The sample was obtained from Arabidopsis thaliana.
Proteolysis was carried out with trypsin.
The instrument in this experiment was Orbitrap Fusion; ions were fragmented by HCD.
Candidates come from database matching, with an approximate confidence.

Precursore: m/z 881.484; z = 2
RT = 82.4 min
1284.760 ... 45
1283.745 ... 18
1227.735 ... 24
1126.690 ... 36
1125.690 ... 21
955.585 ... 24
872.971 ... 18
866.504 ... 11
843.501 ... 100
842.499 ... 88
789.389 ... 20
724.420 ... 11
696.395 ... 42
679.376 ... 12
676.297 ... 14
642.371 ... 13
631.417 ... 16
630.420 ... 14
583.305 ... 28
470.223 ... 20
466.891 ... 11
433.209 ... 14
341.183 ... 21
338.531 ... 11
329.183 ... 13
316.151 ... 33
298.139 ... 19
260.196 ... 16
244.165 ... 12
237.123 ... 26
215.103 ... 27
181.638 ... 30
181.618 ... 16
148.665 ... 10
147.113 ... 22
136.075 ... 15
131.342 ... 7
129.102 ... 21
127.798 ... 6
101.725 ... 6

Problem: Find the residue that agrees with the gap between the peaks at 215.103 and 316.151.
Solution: The spacing of 101.048 matches threonine (T), whose residue mass is 101.048.

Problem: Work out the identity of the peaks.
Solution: 129.10: y1-H2O, 136.08: imm(Y), 147.11: y1, 215.10: b2, 260.20: y2, 298.14: b3-H2O, 316.15: b3, 329.18: int GTGL, 341.18: int PDK, 470.22: int PDKE, 583.31: int PDKEI, 630.42: y5, 676.30: b7-H2O, 696.40: int PDKEIL, 789.39: b8-H2O, 842.50: y7, 872.97: p-NH3^2+, 955.59: y8, 1125.69: y10, 1283.75: y12

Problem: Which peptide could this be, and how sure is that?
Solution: VDTYGTGLIPDKEILK
Chance of being right: 99%

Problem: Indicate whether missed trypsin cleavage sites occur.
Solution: 1 skipped, after K12.

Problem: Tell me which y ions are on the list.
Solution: y1, y2, y5, y7, y8, y10 and y12.

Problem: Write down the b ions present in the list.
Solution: b2 and b3.